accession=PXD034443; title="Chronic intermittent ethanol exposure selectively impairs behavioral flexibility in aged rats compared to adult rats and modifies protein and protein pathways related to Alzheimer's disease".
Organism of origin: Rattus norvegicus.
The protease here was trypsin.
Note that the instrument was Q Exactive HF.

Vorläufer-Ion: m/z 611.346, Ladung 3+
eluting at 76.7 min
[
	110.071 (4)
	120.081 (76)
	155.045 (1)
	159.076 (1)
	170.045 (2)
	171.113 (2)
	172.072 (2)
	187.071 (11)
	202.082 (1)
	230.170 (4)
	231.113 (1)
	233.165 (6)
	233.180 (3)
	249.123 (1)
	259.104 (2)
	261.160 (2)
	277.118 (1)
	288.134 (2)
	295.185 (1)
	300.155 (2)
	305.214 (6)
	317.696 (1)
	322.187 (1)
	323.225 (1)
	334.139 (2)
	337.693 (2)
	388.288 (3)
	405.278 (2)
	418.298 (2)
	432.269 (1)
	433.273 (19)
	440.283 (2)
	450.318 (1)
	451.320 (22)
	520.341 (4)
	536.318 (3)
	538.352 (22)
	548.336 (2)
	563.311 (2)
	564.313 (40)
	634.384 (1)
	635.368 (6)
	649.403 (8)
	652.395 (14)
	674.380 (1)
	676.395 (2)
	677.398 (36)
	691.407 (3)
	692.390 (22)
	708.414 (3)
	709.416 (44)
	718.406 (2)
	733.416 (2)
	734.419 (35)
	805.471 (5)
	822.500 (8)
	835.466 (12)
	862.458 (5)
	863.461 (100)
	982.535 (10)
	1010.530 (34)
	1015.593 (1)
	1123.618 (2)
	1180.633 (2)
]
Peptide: (+304.21)-QMIGEFLGNSK(+304.21)
Match confidence: near certain, 99%
Modifications: a TMTpro tag on the N-terminus and a TMTpro tag on K11; Molecular formula: C69[13C]14H136N16[15N]4O23S; Calculated mass: 1831.0159 Da; Explained intensity: 92%; Backbone bonds with an ion: 10 of 10
Fragment assignments:
[
	110.071 (4) [?]
	120.081 (76) [imm(F)]
	155.045 (1) [?]
	159.076 (1) [int(GE-CO)]
	170.045 (2) [?]
	171.113 (2) [int(IG)]
	172.072 (2) [int(GN)]
	187.071 (11) [int(GE)]
	202.082 (1) [int(NS)]
	230.170 (4) [?]
	231.113 (1) [?]
	233.165 (6) [int(FL-CO)]
	233.180 (3) [?]
	249.123 (1) [int(EF-CO)]
	259.104 (2) [int(GNS)]
	261.160 (2) [int(FL)]
	277.118 (1) [int(EF)]
	288.134 (2) [?]
	295.185 (1) [?]
	300.155 (2) [int(IGE)]
	305.214 (6) [tag ion]
	317.696 (1) [y3-H2O 2+]
	322.187 (1) [?]
	323.225 (1) [?]
	334.139 (2) [int(GEF)]
	337.693 (2) [?]
	388.288 (3) [?]
	405.278 (2) [a1]
	418.298 (2) [?]
	432.269 (1) [?]
	433.273 (19) [b1]
	440.283 (2) [?]
	450.318 (1) [?]
	451.320 (22) [y1]
	520.341 (4) [y2-H2O]
	536.318 (3) [a2]
	538.352 (22) [y2]
	548.336 (2) [?]
	563.311 (2) [?]
	564.313 (40) [b2]
	634.384 (1) [y3-H2O]
	635.368 (6) [y3-NH3]
	649.403 (8) [a3]
	652.395 (14) [y3]
	674.380 (1) [?]
	676.395 (2) [?]
	677.398 (36) [b3]
	691.407 (3) [y4-H2O]
	692.390 (22) [y4-NH3]
	708.414 (3) [?]
	709.416 (44) [y4]
	718.406 (2) [?]
	733.416 (2) [?]
	734.419 (35) [b4]
	805.471 (5) [y5-NH3]
	822.500 (8) [y5]
	835.466 (12) [a5]
	862.458 (5) [?]
	863.461 (100) [b5]
	982.535 (10) [a6]
	1010.530 (34) [b6]
	1015.593 (1) [?]
	1123.618 (2) [b7]
	1180.633 (2) [b8]
]